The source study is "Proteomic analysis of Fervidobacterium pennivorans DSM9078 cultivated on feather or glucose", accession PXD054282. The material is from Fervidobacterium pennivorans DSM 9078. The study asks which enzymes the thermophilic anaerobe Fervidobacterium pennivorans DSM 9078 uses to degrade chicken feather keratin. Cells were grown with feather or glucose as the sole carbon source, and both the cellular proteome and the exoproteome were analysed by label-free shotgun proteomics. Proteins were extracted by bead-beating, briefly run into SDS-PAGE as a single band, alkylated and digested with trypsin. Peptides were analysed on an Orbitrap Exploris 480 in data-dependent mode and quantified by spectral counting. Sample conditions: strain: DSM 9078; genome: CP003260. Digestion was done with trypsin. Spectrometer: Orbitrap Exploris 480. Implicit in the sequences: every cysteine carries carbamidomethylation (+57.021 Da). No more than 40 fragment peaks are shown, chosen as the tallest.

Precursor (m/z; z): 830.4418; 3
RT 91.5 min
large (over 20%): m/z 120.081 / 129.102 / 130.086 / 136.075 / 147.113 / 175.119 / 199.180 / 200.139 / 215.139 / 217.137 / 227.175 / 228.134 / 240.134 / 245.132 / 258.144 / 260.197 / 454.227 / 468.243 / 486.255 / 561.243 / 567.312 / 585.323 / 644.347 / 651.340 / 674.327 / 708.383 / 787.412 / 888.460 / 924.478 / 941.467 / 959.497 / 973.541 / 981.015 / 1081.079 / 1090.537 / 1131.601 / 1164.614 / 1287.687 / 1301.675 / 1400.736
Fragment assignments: {"a2": 200.139, "imm F": 120.081, "y1": 147.113, "y1-H2O": 129.102, "y20^2": 1131.601, "y17^2": 981.015, "b2": 228.134, "y19^2": 1081.079, "y16^2": 924.478, "y1-NH3": 130.086, "y2": 260.197, "y5-H2O^2": 258.144}
Ranked matches:
- NLTTVLDVERFPIIETDESGIK (confidence 90%)
Formula: C110H181N27O38
Calculated monoisotopic mass: 2488.3061 Da
Error: -1.0 ppm
Intensity explained: 32%
Cleavages seen: 6 of 21
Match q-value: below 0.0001
Protein: Beta sliding clamp (Ferpe_1608, H9UDS4)
Residues: 107-128
Organism: Fervidobacterium pennivorans
Measured neutral mass: 2488.304 Da
Order not fixed by the main ion series: N1-L2, T4-V5, D7-G20